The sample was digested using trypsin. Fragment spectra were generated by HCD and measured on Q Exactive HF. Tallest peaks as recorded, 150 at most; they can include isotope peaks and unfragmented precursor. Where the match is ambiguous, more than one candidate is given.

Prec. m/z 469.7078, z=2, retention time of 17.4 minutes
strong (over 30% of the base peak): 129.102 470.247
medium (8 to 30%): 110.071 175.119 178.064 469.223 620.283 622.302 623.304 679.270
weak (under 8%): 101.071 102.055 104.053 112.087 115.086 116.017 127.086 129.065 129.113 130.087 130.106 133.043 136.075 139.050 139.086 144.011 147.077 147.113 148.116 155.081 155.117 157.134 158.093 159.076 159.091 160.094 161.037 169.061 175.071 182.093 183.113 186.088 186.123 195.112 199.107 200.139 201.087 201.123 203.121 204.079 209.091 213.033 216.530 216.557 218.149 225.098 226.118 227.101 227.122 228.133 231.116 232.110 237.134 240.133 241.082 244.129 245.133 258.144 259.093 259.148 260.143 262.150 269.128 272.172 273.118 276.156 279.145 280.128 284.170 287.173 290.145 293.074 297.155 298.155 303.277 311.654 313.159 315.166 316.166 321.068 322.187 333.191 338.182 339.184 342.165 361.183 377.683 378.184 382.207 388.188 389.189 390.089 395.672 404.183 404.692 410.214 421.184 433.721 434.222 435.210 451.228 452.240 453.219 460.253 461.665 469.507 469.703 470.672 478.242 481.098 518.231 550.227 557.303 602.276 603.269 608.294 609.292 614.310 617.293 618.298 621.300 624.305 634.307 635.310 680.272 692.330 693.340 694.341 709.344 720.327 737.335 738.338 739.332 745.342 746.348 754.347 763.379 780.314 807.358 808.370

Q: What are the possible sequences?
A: MKEEMDR
ID confidence: near certain

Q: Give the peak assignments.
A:
mz,ion
102.06,imm. E
104.05,imm. M
112.09,imm. R-NH3
129.11,imm. R
158.09,y1-NH3
175.12,y1
260.14,b2
273.12,y2-NH3
290.15,y2
361.18,a3
389.19,b3
395.67,y6-NH3++
404.18,y6++
421.18,y3
469.70,p++
518.23,b4
550.23,y4
679.27,y5
680.27,y5 isotope
807.36,y6
Probably mixed in: C(+57.02)C(+57.02)C(+57.02)VADR/2 at m/z 470.68, with b2 321.07, y4 460.25, b3 481.10, y5 620.28, y6 780.31